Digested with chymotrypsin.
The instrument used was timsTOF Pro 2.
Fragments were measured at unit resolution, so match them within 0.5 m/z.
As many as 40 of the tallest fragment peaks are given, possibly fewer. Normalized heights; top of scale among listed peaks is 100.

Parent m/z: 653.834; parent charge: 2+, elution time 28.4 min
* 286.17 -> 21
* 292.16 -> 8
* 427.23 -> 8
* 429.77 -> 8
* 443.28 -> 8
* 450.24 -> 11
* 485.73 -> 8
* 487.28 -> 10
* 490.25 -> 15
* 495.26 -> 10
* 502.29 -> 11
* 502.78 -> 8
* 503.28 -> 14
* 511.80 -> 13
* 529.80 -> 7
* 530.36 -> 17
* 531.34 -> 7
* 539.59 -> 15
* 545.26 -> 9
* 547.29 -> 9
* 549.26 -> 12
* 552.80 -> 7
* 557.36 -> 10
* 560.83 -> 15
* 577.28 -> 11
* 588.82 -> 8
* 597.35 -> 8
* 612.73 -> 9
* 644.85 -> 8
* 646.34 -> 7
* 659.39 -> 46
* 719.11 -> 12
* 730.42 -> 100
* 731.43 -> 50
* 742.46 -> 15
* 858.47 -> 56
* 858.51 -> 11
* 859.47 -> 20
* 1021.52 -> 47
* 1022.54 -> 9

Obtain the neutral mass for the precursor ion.
By the relation M = (m/z − 1.00728) × 2, M is 1305.653 Da.

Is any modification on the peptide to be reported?
No reportable modification.

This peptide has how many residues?
11 residues.

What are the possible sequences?
ADVYQAELREL
Estimated probability: 99%
Not ruled out: nothing close

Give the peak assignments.
y(6)	730.42
y(7)	858.47
y(6) iso1	731.43
y(8)	1021.52
y(5)	659.39
b(3)	286.17
y(4)	530.36
y(9)++	560.83
a(5)	549.26
y(8)-H2O++	502.29
b(5)	577.28
y(8) iso1	1022.54
y(7)++	429.77
precursor-H2O++	644.85
y(4) iso1	531.34